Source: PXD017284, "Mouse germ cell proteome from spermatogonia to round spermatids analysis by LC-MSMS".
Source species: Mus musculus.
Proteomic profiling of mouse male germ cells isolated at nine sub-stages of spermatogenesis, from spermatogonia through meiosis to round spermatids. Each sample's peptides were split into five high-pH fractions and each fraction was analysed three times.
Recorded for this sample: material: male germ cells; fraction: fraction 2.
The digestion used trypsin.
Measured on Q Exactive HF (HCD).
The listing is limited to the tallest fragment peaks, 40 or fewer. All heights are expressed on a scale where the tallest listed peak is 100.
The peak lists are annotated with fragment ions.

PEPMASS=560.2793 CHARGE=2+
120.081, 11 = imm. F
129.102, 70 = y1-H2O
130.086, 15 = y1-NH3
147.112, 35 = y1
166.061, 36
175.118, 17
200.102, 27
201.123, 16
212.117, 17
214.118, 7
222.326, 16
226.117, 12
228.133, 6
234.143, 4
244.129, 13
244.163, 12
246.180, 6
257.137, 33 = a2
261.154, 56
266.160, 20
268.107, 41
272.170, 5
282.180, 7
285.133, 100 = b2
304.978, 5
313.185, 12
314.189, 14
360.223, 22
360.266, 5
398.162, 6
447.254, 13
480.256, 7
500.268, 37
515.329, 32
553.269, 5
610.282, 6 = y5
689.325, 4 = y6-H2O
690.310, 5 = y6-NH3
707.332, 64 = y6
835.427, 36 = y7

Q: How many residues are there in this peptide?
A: Peptide length = 9 residues.

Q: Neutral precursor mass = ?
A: It comes to 1118.544 Da, via (m/z − 1.00728) × 2.

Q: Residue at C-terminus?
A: Lysine, written K.

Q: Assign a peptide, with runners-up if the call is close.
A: FHKPGENYK [0.98]

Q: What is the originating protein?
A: Glutamine--tRNA ligase (Qars1, Q8BML9), residues 231 to 239.